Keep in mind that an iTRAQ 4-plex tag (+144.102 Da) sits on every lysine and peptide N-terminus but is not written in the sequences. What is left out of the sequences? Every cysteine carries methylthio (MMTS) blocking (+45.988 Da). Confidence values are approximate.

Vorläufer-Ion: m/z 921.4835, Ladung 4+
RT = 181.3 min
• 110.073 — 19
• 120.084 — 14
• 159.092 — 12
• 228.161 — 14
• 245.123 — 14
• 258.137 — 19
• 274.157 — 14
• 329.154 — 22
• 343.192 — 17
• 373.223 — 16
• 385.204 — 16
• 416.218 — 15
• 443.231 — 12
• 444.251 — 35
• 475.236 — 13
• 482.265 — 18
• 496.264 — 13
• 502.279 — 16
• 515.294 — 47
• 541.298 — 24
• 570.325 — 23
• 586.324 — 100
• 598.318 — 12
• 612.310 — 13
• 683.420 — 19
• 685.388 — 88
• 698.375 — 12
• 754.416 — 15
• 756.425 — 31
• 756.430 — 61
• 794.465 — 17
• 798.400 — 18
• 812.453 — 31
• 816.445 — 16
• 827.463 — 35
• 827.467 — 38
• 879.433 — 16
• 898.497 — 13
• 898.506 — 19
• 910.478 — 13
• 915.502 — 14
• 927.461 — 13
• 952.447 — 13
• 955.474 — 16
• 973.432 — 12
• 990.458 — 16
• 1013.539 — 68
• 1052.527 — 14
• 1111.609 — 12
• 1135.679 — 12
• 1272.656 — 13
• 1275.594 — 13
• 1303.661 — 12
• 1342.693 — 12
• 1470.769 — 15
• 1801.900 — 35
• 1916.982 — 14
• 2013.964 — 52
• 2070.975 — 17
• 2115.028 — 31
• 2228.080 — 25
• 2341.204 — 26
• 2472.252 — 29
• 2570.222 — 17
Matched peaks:
- 274.157: b1
- 373.223: b2
- 385.204: int ADVV
- 416.218: y10 3+
- 444.251: b3
- 482.265: y4-NH3
- 515.294: b4
- 570.325: y5
- 586.324: b5
- 683.420: y6
- 685.388: b6
- 756.430: b7
- 794.465: y7-H2O
- 812.453: y7
- 827.467: b8
- 898.506: b9
- 910.478: y8-NH3
- 1013.539: b10
- 1342.693: b13
- 1470.769: y13-NH3
- 1801.900: y16
- 1916.982: y17
- 2013.964: y18
- 2115.028: y19
- 2228.080: y20
- 2341.204: y21
- 2472.252: y22
Suggested sequence: EVAAAVAAADVVMILTPDEGQGALYRDEIAPNIR - near certain, 99%
Precursor error: -3.0 ppm; Bond coverage: 21 of 33; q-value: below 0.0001; From protein: Ketol-acid reductoisomerase (NADP(+)) (ilvC, B5EP52); Residues: 65-98; Measured neutral mass: 3681.905 Da

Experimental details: Source species: Acidithiobacillus ferrooxidans ATCC 53993. The sample: strain: ATCC 53993; material: cells; itraq mix: control (114), adapted to 100 mM CdSO4 (115), 60 min shock in 75 mM CdSO4 (116). For digestion, trypsin was used. What were the spectra measured on? TripleTOF 5600.